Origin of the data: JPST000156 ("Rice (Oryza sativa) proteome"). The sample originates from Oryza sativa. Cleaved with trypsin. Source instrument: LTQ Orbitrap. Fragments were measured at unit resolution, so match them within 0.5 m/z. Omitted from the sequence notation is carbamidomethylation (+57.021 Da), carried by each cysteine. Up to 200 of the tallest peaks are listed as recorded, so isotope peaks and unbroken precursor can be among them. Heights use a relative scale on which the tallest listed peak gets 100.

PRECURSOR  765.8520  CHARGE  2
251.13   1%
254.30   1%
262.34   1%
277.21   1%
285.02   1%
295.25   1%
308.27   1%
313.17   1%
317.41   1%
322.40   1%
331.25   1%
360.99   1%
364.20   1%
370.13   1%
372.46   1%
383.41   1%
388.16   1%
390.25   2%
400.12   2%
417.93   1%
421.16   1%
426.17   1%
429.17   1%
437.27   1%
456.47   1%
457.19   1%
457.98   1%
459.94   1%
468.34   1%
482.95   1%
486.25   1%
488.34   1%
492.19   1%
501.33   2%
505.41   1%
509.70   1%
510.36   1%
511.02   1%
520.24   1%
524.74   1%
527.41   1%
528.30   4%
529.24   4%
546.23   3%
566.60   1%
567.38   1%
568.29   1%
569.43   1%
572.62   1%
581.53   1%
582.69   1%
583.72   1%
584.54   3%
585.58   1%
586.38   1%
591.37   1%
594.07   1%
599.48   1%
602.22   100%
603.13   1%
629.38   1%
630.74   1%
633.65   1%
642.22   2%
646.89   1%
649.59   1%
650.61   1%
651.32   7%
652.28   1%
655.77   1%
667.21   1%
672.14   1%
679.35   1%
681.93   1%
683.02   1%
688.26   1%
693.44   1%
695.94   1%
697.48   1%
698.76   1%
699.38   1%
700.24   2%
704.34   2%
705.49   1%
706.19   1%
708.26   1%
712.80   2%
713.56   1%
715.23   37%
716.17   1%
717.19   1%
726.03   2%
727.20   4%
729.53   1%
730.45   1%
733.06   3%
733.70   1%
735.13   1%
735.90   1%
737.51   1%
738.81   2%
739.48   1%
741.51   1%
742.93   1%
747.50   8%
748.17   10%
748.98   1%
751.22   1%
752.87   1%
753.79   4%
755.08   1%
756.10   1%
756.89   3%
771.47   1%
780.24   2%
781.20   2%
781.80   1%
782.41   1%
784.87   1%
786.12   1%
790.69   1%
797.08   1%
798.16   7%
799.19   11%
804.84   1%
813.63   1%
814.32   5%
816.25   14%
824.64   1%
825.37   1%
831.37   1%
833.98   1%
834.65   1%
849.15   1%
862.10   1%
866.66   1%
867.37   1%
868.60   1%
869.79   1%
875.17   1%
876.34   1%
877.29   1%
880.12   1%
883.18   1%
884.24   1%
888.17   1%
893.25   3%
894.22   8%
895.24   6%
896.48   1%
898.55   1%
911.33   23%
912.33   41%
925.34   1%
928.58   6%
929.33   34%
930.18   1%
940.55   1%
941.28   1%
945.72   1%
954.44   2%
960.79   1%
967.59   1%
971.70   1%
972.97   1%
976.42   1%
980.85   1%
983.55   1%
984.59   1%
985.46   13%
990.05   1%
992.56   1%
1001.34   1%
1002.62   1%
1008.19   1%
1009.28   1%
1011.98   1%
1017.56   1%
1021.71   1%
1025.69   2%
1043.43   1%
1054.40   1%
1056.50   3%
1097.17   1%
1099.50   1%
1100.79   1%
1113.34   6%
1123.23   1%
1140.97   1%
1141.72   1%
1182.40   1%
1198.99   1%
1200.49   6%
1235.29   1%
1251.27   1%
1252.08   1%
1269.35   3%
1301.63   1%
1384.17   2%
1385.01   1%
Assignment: DNTSGAGNVLPDQDK [99%]
Modified residues: none
From protein: Armadillo/beta-catenin-like repeat family protein, expressed (LOC_Os03g60780, Q852A6)
Protein positions: 258-272
Marked peaks:
m/z 602.22: y5
m/z 715.23: y6 +L
m/z 814.32: y7 +V
m/z 985.46: y9 +GN
m/z 1056.50: y10 +A
m/z 1200.49: y12 +SG
m/z 651.32: y13(2+) +T
m/z 546.23: b6
m/z 816.25: b9 +GNV
m/z 929.33: b10 +L
m/z 1269.35: b13 +PDQ
m/z 400.12: b4-H2O
m/z 700.24: b8-NH3
m/z 798.16: b9-H2O
m/z 799.19: b9-NH3
m/z 912.33: b10-NH3
m/z 911.33: b10-H2O or y8-NH3
m/z 756.89: precursor-H2O(2+)
m/z 716.17: y6 isotope
m/z 930.18: b10 isotope